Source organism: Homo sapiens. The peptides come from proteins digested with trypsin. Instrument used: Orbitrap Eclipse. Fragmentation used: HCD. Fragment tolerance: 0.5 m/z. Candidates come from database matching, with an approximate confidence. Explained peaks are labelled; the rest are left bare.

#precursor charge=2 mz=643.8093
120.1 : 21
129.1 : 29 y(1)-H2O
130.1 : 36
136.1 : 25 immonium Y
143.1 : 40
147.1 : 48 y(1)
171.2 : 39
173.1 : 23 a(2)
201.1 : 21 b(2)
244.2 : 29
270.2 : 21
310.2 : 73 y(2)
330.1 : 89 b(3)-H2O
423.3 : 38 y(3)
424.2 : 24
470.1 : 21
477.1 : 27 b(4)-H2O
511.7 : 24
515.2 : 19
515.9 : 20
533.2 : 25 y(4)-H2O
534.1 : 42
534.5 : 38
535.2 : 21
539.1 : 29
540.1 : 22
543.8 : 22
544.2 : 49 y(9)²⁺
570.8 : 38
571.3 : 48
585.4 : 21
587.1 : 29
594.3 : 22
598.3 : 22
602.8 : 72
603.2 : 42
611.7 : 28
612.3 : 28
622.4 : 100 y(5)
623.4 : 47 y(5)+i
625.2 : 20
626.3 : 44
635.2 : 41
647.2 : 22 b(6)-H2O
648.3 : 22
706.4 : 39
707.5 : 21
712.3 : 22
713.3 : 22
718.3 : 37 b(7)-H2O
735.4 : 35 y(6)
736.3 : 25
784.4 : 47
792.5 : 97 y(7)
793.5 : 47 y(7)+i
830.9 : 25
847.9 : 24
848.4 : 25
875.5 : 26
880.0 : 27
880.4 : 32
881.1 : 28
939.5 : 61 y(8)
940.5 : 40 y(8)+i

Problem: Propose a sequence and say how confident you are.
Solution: EAM[Oxidation]M[Oxidation]GLAQIYK [fairly high, 85%] / EAM[Oxidation]M[Oxidation]GLAQLYK [very low, 15%]
Mass alone cannot separate the I and L versions.

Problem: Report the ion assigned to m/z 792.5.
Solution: m/z 792.5 is due to y(7), that is, the last 7 residues (GLAQIYK), charge 1+.

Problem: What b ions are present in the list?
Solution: b2.